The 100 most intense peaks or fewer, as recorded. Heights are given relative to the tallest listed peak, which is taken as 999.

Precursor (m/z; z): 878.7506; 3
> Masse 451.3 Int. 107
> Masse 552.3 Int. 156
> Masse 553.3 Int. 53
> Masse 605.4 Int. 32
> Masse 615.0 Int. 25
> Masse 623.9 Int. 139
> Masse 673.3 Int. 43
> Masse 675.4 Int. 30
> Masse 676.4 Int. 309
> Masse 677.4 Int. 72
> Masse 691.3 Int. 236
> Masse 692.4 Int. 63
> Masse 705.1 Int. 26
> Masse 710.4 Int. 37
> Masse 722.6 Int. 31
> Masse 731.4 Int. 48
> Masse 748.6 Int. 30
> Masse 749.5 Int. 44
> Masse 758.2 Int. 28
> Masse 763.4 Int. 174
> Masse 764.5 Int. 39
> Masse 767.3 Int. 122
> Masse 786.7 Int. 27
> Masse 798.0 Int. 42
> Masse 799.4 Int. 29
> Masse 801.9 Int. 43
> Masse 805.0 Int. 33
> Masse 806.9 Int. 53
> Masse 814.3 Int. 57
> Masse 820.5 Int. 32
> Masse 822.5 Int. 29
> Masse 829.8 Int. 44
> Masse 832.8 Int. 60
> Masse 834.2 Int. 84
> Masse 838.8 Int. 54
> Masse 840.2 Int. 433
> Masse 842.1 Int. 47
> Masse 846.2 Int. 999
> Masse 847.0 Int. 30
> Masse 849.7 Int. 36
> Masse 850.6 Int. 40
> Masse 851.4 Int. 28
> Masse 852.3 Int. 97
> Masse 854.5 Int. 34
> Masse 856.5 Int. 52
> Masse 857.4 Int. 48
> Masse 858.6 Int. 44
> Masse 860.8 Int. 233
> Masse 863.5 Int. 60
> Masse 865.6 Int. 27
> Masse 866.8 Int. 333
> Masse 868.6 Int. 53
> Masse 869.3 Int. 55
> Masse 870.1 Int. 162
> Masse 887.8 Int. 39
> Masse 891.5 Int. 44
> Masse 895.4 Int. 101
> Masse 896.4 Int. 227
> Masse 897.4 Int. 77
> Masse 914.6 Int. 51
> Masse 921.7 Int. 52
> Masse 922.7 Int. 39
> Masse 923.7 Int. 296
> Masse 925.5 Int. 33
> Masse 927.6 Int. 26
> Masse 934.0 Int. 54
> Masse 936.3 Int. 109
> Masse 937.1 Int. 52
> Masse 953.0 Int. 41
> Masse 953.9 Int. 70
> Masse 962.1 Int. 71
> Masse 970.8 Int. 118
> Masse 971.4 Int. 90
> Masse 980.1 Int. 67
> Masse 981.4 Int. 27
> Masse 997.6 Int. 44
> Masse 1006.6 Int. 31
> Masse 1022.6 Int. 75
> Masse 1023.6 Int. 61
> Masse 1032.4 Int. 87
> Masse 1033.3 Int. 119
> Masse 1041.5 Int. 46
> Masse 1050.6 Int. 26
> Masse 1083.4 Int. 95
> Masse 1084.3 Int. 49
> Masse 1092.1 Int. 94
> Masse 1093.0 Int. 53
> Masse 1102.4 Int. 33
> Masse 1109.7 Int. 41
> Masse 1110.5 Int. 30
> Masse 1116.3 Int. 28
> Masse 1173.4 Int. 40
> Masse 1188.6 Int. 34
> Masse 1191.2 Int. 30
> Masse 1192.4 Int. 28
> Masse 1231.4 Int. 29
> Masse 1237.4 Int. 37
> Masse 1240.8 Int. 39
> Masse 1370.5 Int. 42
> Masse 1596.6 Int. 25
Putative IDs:
1. (+304.21)-TESS(+79.97)PSEASQHSMQSPQK(+304.21), moderate
2. (+304.21)-TES(+79.97)SPSEASQHSMQSPQK(+304.21), very weak
3. (+304.21)-TESSPS(+79.97)EASQHSMQSPQK(+304.21), very weak
Too few site-determining ions to place the modification firmly.
Protein match: Sex comb on midleg-like protein 2 (SCML2, Q9UQR0)
Organism: Homo sapiens
Ions assigned, assuming the first: y1 +K(+304.21) at 451.3, y3 +PQ at 676.4, y5 +QS at 891.5, y6 +M at 1022.6, y7 +S at 1109.7, y8²⁺ +H at 623.9, y10²⁺ +SQ at 731.4, y11²⁺ +A at 767.3, y14²⁺ +PSE at 923.7, y16²⁺ +SS(+79.97) at 1050.6, b7 at 1102.4, b8 +A at 1173.4, b14²⁺ at 936.3, b4-H3PO4 at 691.3, b15-H2O²⁺ at 970.8, b17-H2O²⁺ at 1083.4, y4 or b11²⁺ at 763.4, prec-H3PO4³⁺ at 846.2, y3 13C at 677.4, b4-H3PO4 13C at 692.4, y6 13C at 1023.6, y7 13C at 1110.5

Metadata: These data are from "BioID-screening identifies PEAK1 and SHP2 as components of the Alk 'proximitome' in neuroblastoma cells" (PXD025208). The biological material was derived from Homo sapiens. Sample conditions: strain: neuroblastoma cell line expressing inducible ALK-BirA*; material: cells; extract: streptavidin pull-down of biotinylated proteins. Protease: trypsin. Acquisition: CID on Orbitrap Fusion Lumos. Fragment m/z values are accurate only to about 0.5.